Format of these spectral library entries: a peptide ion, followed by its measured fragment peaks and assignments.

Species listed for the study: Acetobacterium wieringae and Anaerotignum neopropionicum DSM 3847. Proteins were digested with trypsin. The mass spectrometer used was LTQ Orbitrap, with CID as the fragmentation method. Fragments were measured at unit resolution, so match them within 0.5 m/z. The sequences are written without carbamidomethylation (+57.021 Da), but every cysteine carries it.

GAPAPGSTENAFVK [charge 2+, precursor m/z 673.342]
217.21; 7 | 232.06; 2 | 260.03; 2
269.19; 2 | 297.19; 7 = b4 | 315.94; 12
400.99; 2 | 411.29; 2 | 429.10; 15
458.92; 14 | 460.54; 2 | 505.46; 3
515.28; 10 | 516.30; 2 | 525.29; 42 = y10^2
526.30; 2 | 534.37; 4 | 535.25; 1
543.50; 2 | 548.14; 3 | 564.68; 2
600.61; 6 | 609.29; 82 = y12^2 | 610.05; 7
611.12; 2 | 634.82; 5 | 641.03; 3
641.70; 3 | 650.94; 2 | 654.81; 5
656.00; 4 | 663.68; 15 | 664.43; 9 = p-18^2
665.09; 2 | 707.48; 3 = y6 | 797.29; 3
819.80; 2 | 840.16; 2 | 841.68; 2
895.35; 2 = y8 | 898.29; 1 | 916.53; 100
917.60; 12 | 952.06; 1 | 952.81; 2
957.54; 7 | 1029.14; 2 | 1029.80; 5
1049.57; 56 = y10 | 1050.46; 2 = y10 13C | 1068.40; 2
1071.44; 2 | 1083.60; 2 | 1085.43; 9
1086.62; 3 | 1089.45; 1 | 1099.16; 1
1118.08; 2 | 1120.15; 2 | 1120.82; 2
1181.63; 2 | 1198.28; 6 | 1199.54; 3
1244.53; 1
P(correct): 0.95

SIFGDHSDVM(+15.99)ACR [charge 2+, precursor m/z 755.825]
335.14; 1 | 406.30; 2 = y3 | 455.49; 2
464.45; 2 | 487.47; 5 | 489.27; 4
496.27; 6 = y8^2 | 537.38; 1 | 544.51; 3
550.40; 4 | 553.26; 5 = y4 | 554.17; 2 = y4 13C
573.21; 3 | 582.45; 6 = y10^2 | 588.40; 6
614.81; 3 | 624.11; 23 | 629.37; 3 = a6
639.29; 1 | 646.82; 7 | 647.46; 2
652.34; 9 = y5 | 655.95; 36 = y11^2 | 657.30; 6 = b6
658.33; 2 = b6 13C | 697.77; 2 | 702.14; 1
703.38; 2 | 704.43; 1 | 706.12; 2
712.67; 2 | 715.07; 19 | 716.28; 1
724.01; 100 | 725.15; 3 | 726.32; 2
729.54; 2 | 737.33; 2 | 738.15; 4
744.25; 3 = b7 | 746.89; 26 = p-18^2 | 747.53; 4
790.43; 5 | 841.13; 2 | 854.33; 13 = y7
855.45; 3 = y7 13C | 859.44; 7 = b8 | 860.57; 2 = b8 13C
927.47; 4 | 940.59; 2 | 958.31; 4 = b9
959.52; 2 | 973.52; 2 = y8-18 | 991.33; 13 = y8
992.33; 2 = y8 13C | 1041.68; 2 | 1042.53; 1
1099.40; 2 | 1105.60; 2 | 1106.33; 2 = y9
1163.34; 5 = y10 | 1176.52; 2 | 1310.48; 2
1336.70; 1
P(correct): 0.99

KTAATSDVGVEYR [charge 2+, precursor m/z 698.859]
265.26; 3 | 299.16; 3 | 338.14; 45 = y2
339.60; 3 | 419.43; 4 = y7^2 | 455.39; 9 = b5-18
456.33; 3 | 467.33; 11 = y3 | 473.24; 3 = b5
566.66; 3 | 616.91; 4 | 623.41; 33 = y5
624.44; 5 = y5 13C | 626.06; 3 | 628.16; 4
634.74; 4 | 639.18; 4 | 643.59; 6
657.45; 12 = b7-18 | 658.25; 6 | 659.21; 4
666.10; 7 | 667.84; 4 | 671.78; 4
675.33; 46 = b7 | 676.34; 6 = b7 13C | 677.00; 7
680.78; 21 | 681.56; 12 | 684.19; 3
686.35; 3 | 689.86; 100 = p-18^2 | 690.51; 30
691.18; 4 | 722.46; 74 = y6 | 723.54; 12 = y6 13C
746.87; 6 | 757.41; 3 = b8-17 | 765.59; 3
774.40; 8 = b8 | 789.44; 3 | 831.60; 4 = b9
837.45; 25 = y7 | 912.46; 5 = b10-18 | 924.52; 44 = y8
925.53; 13 = y8 13C | 930.35; 7 = b10 | 1007.32; 4 = y9-18
1025.47; 63 = y9 | 1026.52; 11 = y9 13C | 1041.50; 6 = b11-18
1059.42; 48 = b11 | 1060.52; 9 = b11 13C | 1078.52; 3 = y10-18
1096.44; 22 = y10 | 1097.52; 8 = y10 13C | 1149.78; 5
1167.50; 55 = y11 | 1168.69; 16 = y11 13C | 1222.34; 4
1250.54; 23 = y12-18 | 1260.91; 3 | 1268.47; 62 = y12
1269.53; 19 = y12 13C
P(correct): 0.99

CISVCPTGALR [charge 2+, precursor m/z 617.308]
201.04; 1 | 246.06; 25 = a2 | 274.13; 18 = b2
288.20; 3 = y2 | 343.19; 10 = b3-18 | 361.28; 8 = b3
375.34; 2 | 387.70; 2 = y7^2 | 414.03; 2
416.28; 3 = y4 | 424.28; 2 | 425.15; 1
434.12; 1 | 442.15; 18 = b4-18 | 442.90; 1
460.07; 3 | 472.07; 3 | 477.40; 1
488.28; 1 | 489.25; 1 | 510.78; 2
511.45; 2 | 517.30; 2 | 552.53; 5
554.42; 1 | 574.34; 1 | 578.53; 1
596.54; 4 | 597.43; 3 | 599.77; 4
602.12; 3 = b5-18 | 603.19; 3 | 608.44; 40 = p-18^2
774.44; 69 = y7 | 818.55; 2 | 873.50; 18 = y8
907.28; 2 | 942.60; 2 | 946.43; 2 = b9
960.41; 100 = y9 | 1041.31; 2 | 1059.51; 2 = b10
P(correct): 0.99

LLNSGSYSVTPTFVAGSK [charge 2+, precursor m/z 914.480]
362.24; 7 = y4 | 461.54; 9 | 546.39; 4
555.49; 7 | 608.45; 4 = y6 | 656.37; 5
682.20; 5 | 699.32; 7 | 700.40; 9
705.09; 5 | 709.44; 5 = y7 | 717.37; 14 = b7-18
718.29; 18 = b7-17 | 719.23; 4 = b7-17 13C | 735.14; 8 = b7
743.54; 7 | 779.26; 6 | 783.62; 7
787.37; 5 | 789.97; 5 | 791.58; 6
792.81; 14 | 801.53; 18 = y16^2 | 804.35; 9 = b8-18
805.13; 22 = b8-17 | 806.42; 100 = y8 | 807.50; 12 = y8 13C
822.30; 10 = b8 | 863.54; 19 | 864.46; 8
885.35; 28 | 886.43; 30 | 887.40; 11
889.51; 28 = y9-18 | 890.57; 12 = y9-18 13C | 893.59; 5
896.73; 39 | 903.29; 11 = b9-18 | 904.42; 11 = b9-17
905.53; 14 = p-18^2 | 907.40; 67 = y9 | 969.21; 5
986.55; 7 | 987.47; 9 | 1004.50; 27 = b10-18
1005.62; 15 = b10-18 13C | 1006.52; 43 = y10 | 1007.58; 10 = y10 13C
1022.32; 27 = b10 | 1023.75; 5 | 1093.49; 75 = y11
1094.59; 21 = y11 13C | 1256.59; 39 = y12 | 1257.53; 7 = y12 13C
1343.54; 15 = y13 | 1344.78; 7 | 1367.37; 4
1382.82; 5 | 1400.56; 14 = y14 | 1401.47; 7 = y14 13C
1448.58; 6 = b14-18 | 1487.34; 7 | 1488.46; 5
1681.57; 5 = b17
P(correct): 0.99